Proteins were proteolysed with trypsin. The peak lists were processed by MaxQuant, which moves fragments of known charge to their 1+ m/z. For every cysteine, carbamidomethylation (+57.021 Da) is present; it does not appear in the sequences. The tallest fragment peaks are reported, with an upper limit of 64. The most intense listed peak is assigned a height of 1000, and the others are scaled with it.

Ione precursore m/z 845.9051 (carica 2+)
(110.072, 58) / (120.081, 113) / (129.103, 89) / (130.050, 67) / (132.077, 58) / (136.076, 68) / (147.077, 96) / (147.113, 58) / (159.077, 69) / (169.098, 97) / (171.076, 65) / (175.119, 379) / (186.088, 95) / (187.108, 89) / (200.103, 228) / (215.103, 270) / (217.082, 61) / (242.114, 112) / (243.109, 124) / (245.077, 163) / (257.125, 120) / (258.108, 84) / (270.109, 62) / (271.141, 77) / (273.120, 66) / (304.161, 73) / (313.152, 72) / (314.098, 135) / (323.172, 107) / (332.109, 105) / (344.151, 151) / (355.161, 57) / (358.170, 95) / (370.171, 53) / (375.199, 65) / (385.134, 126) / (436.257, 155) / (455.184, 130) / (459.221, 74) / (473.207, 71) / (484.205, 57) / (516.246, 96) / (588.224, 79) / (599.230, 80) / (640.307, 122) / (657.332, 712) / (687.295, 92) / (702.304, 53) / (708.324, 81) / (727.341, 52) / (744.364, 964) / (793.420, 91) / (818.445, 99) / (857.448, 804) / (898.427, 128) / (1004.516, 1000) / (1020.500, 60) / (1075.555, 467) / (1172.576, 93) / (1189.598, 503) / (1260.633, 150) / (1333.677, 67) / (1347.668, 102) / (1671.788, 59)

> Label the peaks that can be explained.
175.119 [y1 +R], 304.161 [y2 +E], 375.199 [y3 +A], 657.332 [y6 +PAN], 744.364 [y7 +S], 857.448 [y8 +L], 1004.516 [y9 +F], 1075.555 [y10 +A], 1189.598 [y11 +N], 1260.633 [y12 +A], 1347.668 [y13 +S], 215.103 [b2 +VD], 687.295 [b7], 358.170 [y3-NH3], 640.307 [y6-NH3], 727.341 [y7-NH3], 1172.576 [y11-NH3], 484.205 [b5-H2O], 599.230 [b6-NH3], 187.108 [a2], 159.077 [SA internal], 169.098 [PA internal], 186.088 [AN internal], 217.082 [ES internal], 245.077 [DE internal], 257.125 [ANA internal], 273.120 [SAN internal], 314.098 [DES-H2O internal], 332.109 [DES internal], 370.171 [SPAN internal], 120.081 [immonium F]

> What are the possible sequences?
VDESANAFLSPANAER - very high

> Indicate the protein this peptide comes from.
SFRICE_019285 (SFRICE_019285, A0A2H1WYU1, Spodoptera frugiperda), residues 274 to 289 (other genes whose proteins hold it: 1).

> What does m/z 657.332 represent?
The peak at m/z 657.332 comes from y6, that is, the last 6 residues (PANAER), charge 1+.

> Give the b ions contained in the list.
b2 and b7.